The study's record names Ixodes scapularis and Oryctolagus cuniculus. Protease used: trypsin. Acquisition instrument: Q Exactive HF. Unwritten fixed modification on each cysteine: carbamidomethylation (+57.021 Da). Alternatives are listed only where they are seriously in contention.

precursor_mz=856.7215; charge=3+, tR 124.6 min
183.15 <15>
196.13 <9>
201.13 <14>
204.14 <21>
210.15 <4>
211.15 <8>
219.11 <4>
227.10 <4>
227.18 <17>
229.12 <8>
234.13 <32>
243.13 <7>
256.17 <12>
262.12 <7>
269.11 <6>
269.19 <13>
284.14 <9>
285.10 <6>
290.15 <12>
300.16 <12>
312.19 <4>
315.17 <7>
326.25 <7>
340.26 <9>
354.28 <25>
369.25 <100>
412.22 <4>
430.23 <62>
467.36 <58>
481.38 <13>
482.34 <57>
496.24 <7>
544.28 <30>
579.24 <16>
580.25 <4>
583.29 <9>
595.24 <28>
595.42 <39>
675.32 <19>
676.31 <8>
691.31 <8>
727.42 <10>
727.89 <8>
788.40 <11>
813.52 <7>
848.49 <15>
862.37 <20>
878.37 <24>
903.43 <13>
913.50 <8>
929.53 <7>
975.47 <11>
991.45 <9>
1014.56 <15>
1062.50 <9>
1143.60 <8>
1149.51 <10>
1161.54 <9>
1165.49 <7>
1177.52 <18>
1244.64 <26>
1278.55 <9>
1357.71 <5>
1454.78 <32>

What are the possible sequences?
HM(ox)YFPWLADIEDMDIMNPEGK 98%

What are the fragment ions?
204.14 (y2), 285.10 (b2), 300.16 (internal LAD), 315.17 (y3-H2O), 412.22 (y4-H2O), 430.23 (y4), 496.24 (b7^2), 544.28 (y5), 583.29 (internal PWLAD), 595.24 (b4), 675.32 (y6), 788.40 (y7), 878.37 (b6), 903.43 (y8), 991.45 (b7), 1062.50 (b8), 1149.51 (y10), 1177.52 (b9), 1278.55 (y11)

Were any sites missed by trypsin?
Zero missed sites.